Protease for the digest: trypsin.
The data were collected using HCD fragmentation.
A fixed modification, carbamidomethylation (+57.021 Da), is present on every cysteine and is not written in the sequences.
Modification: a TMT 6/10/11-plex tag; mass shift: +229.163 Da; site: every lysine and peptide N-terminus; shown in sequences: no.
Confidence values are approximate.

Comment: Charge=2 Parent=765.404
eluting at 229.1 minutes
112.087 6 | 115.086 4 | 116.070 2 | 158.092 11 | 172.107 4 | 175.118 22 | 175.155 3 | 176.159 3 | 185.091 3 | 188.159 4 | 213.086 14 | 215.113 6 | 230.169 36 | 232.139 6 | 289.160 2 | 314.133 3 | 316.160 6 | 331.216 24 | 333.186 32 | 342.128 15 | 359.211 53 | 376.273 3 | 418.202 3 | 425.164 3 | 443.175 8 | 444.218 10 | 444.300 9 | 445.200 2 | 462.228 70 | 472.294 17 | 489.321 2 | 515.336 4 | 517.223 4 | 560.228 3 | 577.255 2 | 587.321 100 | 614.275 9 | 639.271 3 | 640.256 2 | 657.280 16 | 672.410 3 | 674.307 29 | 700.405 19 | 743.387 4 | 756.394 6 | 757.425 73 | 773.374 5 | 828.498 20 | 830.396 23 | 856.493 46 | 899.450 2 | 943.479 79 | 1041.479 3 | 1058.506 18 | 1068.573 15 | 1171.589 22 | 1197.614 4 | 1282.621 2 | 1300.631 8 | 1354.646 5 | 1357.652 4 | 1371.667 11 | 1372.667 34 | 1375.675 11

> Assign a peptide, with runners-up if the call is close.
{"EIDIGVPDETGR": 0.99}

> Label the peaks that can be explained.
[(112.087, "R-NH3 immonium"), (158.092, "y1-NH3"), (175.118, "y1"), (185.091, "internal PD-CO"), (213.086, "internal PD"), (215.113, "y2-NH3"), (230.169, "whole tag"), (232.139, "y2"), (316.160, "y3-NH3"), (331.216, "a1"), (333.186, "y3"), (342.128, "internal PDE"), (359.211, "b1"), (443.175, "internal PDET"), (444.218, "y4-H2O"), (444.300, "a2"), (445.200, "y4-NH3"), (462.228, "y4"), (472.294, "b2"), (560.228, "y5-NH3"), (577.255, "y5"), (587.321, "b3"), (657.280, "y6-NH3"), (672.410, "a4"), (674.307, "y6"), (700.405, "b4"), (756.394, "precursor-H2O++"), (757.425, "b5"), (773.374, "y7"), (828.498, "a6"), (830.396, "y8"), (856.493, "b6"), (943.479, "y9"), (1041.479, "y10-NH3"), (1058.506, "y10"), (1068.573, "b8"), (1171.589, "y11"), (1197.614, "b9")]

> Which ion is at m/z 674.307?
The identity of the m/z 674.307 peak is y6: the last 6 residues (PDETGR), charge 1+.

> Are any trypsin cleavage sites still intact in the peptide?
No.

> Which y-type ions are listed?
y1, y2, y3, y4, y5, y6, y7, y8, y9, y10 and y11.

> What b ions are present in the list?
b1, b2, b3, b4, b5, b6, b8 and b9.